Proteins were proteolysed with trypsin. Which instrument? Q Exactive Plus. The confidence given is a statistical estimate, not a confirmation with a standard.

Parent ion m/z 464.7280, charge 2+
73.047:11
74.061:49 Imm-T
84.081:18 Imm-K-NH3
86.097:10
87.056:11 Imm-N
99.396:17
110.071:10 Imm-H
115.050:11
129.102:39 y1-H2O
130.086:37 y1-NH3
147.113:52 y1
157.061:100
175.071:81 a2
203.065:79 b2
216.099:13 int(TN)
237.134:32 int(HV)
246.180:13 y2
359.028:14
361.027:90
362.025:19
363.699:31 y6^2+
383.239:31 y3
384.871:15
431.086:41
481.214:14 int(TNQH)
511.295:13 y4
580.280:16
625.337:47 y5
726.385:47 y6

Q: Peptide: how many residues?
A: 8 residues long.

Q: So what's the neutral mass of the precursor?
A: 927.441 Da, i.e. (m/z − 1.00728) × 2.

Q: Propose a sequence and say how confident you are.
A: SDTNQHVK (confident, 99%)

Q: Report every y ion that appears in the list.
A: y1, y2, y3, y4, y5 and y6.

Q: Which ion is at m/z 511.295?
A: The peak at m/z 511.295 belongs to y4, i.e. the last 4 residues (QHVK), charge 1+.

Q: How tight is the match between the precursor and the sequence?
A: Against the calculated m/z of 464.7278, the error is +0.5 ppm.

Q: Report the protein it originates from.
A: Uncharacterized protein (XELAEV_18035488mg, A0A974CG04), residues 407 to 414; the same sequence is also encoded elsewhere (other genes: 3).